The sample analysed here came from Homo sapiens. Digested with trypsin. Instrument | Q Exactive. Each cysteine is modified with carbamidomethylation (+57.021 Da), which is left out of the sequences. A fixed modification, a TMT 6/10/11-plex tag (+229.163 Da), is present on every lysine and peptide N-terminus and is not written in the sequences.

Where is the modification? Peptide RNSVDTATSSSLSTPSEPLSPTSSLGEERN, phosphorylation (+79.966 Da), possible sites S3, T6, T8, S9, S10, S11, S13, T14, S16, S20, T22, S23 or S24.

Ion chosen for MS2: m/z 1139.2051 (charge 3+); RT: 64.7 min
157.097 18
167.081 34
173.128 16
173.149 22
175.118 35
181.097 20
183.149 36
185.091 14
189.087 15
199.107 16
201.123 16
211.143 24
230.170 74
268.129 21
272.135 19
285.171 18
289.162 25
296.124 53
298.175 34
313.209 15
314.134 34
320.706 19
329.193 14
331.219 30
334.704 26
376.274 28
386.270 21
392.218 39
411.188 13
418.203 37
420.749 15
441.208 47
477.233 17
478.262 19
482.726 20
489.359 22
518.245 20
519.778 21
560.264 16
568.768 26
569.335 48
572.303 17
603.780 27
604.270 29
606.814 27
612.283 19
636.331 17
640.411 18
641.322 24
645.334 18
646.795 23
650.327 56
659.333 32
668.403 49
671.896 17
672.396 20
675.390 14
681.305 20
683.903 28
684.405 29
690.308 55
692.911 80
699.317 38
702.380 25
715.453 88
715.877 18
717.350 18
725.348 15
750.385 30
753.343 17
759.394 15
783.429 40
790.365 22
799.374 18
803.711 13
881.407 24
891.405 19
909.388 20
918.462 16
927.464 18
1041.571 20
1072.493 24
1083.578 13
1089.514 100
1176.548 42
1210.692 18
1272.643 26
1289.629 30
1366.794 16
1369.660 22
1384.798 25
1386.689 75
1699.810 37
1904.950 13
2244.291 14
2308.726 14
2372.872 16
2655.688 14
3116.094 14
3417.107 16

S3 bears the modification, and the peptide is RNS(ph)VDTATSSSLSTPSEPLSPTSSLGEERN. The assignment to S3 agrees with b5++ at 441.208 and b5 at 881.407, while the assignment to T6 does not. b5++ at 441.208 and b5 at 881.407 can be matched with the modification on S3, but not with it on T8. S3 accounts for b5++ at 441.208 and b5 at 881.407, which S9 cannot do.

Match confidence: very strong, 99%
What each peak is: y2 = 289.162, y3 = 418.203, y5 = 604.270, y6 = 717.350, y10 = 1089.514, y11 = 1176.548, y12 = 1289.629, y13 = 1386.689, y16 = 1699.810, b1 = 386.270, b5 = 881.407, b5++ = 441.208, y2-NH3 = 272.135, y10-NH3 = 1072.493, y13-NH3 = 1369.660, b3-H3PO4 = 569.335, b3-H3PO4++ = 285.171, b4-H3PO4 = 668.403, b4-H3PO4++ = 334.704, b5-H3PO4 = 783.429, b5-H3PO4++ = 392.218, b6-H2O++ = 482.726, b7-H3PO4++ = 478.262, b7-H2O++ = 518.245, b8-H2O++ = 568.768, b9-H3PO4++ = 572.303, b9-H2O++ = 612.283, b11-H3PO4++ = 659.333, b11-H2O++ = 699.317, b12-H3PO4++ = 715.877, b13-H3PO4++ = 759.394, b13-H2O++ = 799.374, internal PSE-H2O = 296.124, internal PLS = 298.175, internal PSE = 314.134, internal PSEP = 411.188, whole tag = 230.170